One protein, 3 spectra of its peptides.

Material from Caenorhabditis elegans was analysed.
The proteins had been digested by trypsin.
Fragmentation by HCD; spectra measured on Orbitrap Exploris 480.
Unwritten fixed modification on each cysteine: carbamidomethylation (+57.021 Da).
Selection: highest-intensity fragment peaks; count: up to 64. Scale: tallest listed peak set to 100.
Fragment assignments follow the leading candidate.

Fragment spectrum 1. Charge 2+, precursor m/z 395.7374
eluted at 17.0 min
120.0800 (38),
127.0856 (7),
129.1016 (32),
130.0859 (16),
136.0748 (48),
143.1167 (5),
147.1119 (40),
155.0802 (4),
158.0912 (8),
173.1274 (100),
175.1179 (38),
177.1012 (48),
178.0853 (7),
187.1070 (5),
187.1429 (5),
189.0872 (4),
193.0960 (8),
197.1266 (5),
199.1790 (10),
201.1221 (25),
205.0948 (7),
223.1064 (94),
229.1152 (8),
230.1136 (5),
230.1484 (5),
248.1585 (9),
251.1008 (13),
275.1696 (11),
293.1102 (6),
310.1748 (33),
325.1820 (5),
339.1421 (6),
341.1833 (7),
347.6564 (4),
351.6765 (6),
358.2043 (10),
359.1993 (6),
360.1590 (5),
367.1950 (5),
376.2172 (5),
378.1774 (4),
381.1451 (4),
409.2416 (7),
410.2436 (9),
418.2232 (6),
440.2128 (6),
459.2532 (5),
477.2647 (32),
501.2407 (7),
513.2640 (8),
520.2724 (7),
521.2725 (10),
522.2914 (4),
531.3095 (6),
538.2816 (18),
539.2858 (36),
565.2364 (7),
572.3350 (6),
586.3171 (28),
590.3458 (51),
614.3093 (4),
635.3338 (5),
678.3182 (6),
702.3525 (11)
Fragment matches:
- a(2), 173.1274
- y(5), 590.3458
- y(1), 147.1119
- y(1)-H2O, 129.1016
- y(4), 477.2647
- b(2), 201.1221
- y(1)-NH3, 130.0859
- y(3)-H2O, 358.2043
- y(2), 248.1585
- y(5)-H2O, 572.3350
- y(2)-H2O, 230.1484
- y(4)-H2O, 459.2532
- y(3), 376.2172
Suggested sequence: SLITQTK
How sure: 0.95

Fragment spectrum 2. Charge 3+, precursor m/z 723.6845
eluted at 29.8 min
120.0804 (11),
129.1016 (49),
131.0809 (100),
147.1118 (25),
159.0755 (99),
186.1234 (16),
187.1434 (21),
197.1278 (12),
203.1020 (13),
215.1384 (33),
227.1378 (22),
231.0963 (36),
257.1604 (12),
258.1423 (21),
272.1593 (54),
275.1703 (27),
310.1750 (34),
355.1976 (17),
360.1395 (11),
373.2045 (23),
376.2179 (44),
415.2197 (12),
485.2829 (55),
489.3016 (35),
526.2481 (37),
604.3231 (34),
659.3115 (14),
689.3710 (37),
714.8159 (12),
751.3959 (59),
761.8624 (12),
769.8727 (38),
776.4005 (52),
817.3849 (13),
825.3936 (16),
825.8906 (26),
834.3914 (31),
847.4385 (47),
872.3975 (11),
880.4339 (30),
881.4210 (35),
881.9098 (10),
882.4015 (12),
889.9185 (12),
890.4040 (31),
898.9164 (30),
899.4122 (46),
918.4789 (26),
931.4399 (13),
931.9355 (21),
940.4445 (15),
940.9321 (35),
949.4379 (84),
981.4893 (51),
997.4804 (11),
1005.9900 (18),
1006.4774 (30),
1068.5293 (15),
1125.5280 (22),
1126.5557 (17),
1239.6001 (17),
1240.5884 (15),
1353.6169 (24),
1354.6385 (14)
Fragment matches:
- a(2), 131.0809
- b(2), 159.0755
- y(17)^2, 949.4379
- y(6), 751.3959
- b(3), 272.1593
- y(8), 981.4893
- y(1)-H2O, 129.1016
- y(16)^2 13C, 899.4122
- y(3), 376.2179
- y(14)^2, 769.8727
- y(9)-NH3^2, 526.2481
- TE internal, 231.0963
- y(17)-NH3^2, 940.9321
- y(4), 489.3016
- y(5), 604.3231
- LT internal, 215.1384
- y(15)^2, 834.3914
- y(16)-NH3^2, 890.4040
- y(16)^2, 898.9164
- y(7), 880.4339
- y(2), 275.1703
- y(15)-NH3^2, 825.8906
- y(1), 147.1118
- y(12), 1353.6169
- b(4), 373.2045
- y(10), 1125.5280
- y(2)-NH3, 258.1423
- LT-CO internal, 187.1434
- y(18)^2, 1005.9900
- y(11), 1239.6001
- b(4)-H2O, 355.1976
- GK internal, 186.1234
- y(15)-H2O^2, 825.3936
- y(9), 1068.5293
- y(17)-H2O^2, 940.4445
- TE-CO internal, 203.1020
- y(2)-H2O, 257.1604
- ALTE internal, 415.2197
- LT-H2O internal, 197.1278
- y(16)-H2O^2, 889.9185
- imm(F), 120.0804
- y(18)-NH3^2, 997.4804
- TEE internal, 360.1395
Suggested sequence: SALTEEGKNNGSTEFDLTQK
How sure: 0.99

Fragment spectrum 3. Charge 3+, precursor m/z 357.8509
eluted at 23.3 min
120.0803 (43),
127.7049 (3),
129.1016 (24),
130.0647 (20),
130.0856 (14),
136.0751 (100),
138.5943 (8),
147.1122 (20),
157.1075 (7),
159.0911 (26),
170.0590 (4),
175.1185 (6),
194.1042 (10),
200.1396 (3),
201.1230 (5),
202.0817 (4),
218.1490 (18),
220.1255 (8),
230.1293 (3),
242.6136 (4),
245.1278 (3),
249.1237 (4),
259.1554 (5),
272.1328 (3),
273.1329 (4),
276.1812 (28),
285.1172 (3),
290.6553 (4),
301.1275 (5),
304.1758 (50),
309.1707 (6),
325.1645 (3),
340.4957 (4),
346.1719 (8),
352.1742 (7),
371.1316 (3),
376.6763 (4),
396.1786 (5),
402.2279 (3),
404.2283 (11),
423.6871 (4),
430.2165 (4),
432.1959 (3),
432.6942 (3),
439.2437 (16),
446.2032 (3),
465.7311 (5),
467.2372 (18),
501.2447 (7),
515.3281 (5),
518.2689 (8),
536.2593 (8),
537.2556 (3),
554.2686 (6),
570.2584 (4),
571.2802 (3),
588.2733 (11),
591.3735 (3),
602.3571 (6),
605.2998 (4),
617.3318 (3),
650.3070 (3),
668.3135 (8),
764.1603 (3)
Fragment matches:
- imm(Y), 136.0751
- b(2), 304.1758
- imm(F), 120.0803
- a(2), 276.1812
- imm(W), 159.0911
- y(1)-H2O, 129.1016
- y(1), 147.1122
- y(2), 218.1490
- b(3), 467.2372
- a(3), 439.2437
- y(1)-NH3, 130.0856
- y(3), 404.2283
- y(5)-NH3, 588.2733
- y(3)-NH3^2, 194.1042
- b(5), 668.3135
- b(4)-H2O, 536.2593
- y(4), 518.2689
- y(4)-NH3, 501.2447
- precursor-NH3^3, 352.1742
- b(4), 554.2686
- y(2)-NH3, 201.1230
- NW internal, 301.1275
- y(5), 605.2998
- SN internal, 202.0817
- NW-CO internal, 273.1329
- b(5)-H2O, 650.3070
- y(2)-H2O, 200.1396
Suggested sequence: RFYSNWAK
How sure: 0.99

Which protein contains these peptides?
Large ribosomal subunit protein uL3 (rpl-3, P50880).

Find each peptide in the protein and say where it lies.
RFYSNWAK (117-124), SALTEEGKNNGSTEFDLTQK (290-309), SLITQTK (347-353).

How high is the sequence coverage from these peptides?
Together they cover 35 out of 401 residues (9%).